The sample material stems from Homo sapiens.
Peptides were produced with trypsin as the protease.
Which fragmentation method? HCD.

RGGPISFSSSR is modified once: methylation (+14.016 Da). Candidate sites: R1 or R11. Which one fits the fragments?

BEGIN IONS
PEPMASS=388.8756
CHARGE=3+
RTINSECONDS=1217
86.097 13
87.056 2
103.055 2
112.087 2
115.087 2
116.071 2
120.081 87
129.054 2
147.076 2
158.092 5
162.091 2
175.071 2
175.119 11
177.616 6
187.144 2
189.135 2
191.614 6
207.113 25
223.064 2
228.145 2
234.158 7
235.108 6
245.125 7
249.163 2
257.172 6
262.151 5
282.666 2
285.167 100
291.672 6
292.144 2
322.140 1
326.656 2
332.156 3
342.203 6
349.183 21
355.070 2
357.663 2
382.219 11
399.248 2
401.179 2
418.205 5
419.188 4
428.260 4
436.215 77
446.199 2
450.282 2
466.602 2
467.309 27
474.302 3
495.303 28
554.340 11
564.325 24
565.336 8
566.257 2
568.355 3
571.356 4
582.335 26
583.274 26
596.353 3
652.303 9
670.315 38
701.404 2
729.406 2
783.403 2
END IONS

Site: R1. Peptide: R(me)GGPISFSSSR. What is seen for b3 at 285.167, y4 at 436.215 and y6 at 670.315 fits R1 and does not fit R11.

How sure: 0.99
Assigned peaks: 175.119 is y1; 262.151 is y2; 349.183 is y3; 436.215 is y4; 292.144 is y5++; 670.315 is y6; 783.403 is y7; 228.145 is b2; 285.167 is b3; 382.219 is b4; 191.614 is b4++; 495.303 is b5; 582.335 is b6; 291.672 is b6++; 729.406 is b7; 158.092 is y1-NH3; 245.125 is y2-NH3; 332.156 is y3-NH3; 418.205 is y4-H2O; 419.188 is y4-NH3; 566.257 is y5-NH3; 652.303 is y6-H2O; 326.656 is y6-H2O++; 564.325 is b6-H2O; 282.666 is b6-H2O++; 257.172 is a3; 467.309 is a5; 554.340 is a6; 701.404 is a7; 147.076 is int. SS-CO; 175.071 is int. SS; 207.113 is int. SF-CO; 235.108 is int. SF; 322.140 is int. SFS; 86.097 is immonium L/I; 112.087 is immonium R-NH3; 120.081 is immonium F